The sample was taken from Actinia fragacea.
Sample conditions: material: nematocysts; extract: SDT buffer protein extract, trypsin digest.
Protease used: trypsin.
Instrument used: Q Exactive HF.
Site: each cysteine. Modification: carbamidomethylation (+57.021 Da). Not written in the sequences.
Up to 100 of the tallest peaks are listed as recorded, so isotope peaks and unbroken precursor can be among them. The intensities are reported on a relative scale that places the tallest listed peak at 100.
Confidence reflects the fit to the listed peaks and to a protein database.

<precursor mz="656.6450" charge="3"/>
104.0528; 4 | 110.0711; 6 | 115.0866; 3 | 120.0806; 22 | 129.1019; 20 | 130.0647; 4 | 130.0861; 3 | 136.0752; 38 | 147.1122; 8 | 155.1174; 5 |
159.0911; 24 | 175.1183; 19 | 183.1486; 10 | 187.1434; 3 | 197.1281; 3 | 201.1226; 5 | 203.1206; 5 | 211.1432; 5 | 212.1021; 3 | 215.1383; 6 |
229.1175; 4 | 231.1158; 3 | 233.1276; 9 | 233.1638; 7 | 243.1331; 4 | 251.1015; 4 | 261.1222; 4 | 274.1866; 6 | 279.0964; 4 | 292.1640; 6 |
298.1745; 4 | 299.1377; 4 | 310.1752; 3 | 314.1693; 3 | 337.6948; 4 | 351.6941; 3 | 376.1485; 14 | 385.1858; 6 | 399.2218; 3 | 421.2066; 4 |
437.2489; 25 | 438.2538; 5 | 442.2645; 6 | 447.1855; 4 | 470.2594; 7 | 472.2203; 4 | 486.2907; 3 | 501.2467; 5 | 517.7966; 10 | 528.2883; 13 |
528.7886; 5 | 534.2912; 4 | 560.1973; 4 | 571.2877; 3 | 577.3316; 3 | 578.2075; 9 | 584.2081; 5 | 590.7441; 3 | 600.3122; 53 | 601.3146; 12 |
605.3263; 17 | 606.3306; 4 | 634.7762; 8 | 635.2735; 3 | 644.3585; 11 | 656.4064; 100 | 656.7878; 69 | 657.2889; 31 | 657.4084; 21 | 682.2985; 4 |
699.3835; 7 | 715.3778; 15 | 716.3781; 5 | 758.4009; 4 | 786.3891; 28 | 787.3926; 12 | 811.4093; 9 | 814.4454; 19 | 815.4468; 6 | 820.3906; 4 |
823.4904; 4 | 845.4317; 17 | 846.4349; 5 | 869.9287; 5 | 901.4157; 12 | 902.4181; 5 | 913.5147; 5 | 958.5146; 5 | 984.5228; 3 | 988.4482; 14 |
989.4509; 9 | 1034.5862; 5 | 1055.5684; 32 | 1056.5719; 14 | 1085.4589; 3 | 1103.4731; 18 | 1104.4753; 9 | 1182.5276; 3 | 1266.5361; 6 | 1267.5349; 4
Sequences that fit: {"YKELAPYDSDWYYVR": "high"}
Mods: none
Formula: C94H126N20O27
Monoisotopic mass: 1966.9101 Da
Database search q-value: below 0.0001
Annotated peaks:
mz,ion
175.1183,y1+
274.1866,y2+
437.2489,y3+
600.3122,y4+
786.3891,y5+
901.4157,y6+
988.4482,y7+
1103.4731,y8+
1266.5361,y9+
682.2985,y10++
292.1640,b2+
421.2066,b3+
534.2912,b4+
605.3263,b5+
351.6941,b6++
1182.5276,b10+
385.1858,y5-NH3++
1085.4589,y8-H2O+
577.3316,a5+
215.1383,internal-EL-CO
233.1276,internal-PY-CO
243.1331,internal-EL
251.1015,internal-YD-CO
261.1222,internal-PY
279.0964,internal-YD
314.1693,internal-ELA
376.1485,internal-PYD
442.2645,internal-KELA
447.1855,internal-APYD
578.2075,internal-PYDSD
136.0752,imm(Y)
159.0911,imm(W)
438.2538,y3+ M+1
601.3146,y4+ M+1
606.3306,b5+ M+1
787.3926,y5+ M+1
902.4181,y6+ M+1
989.4509,y7+ M+1
1104.4753,y8+ M+1
1267.5349,y9+ M+1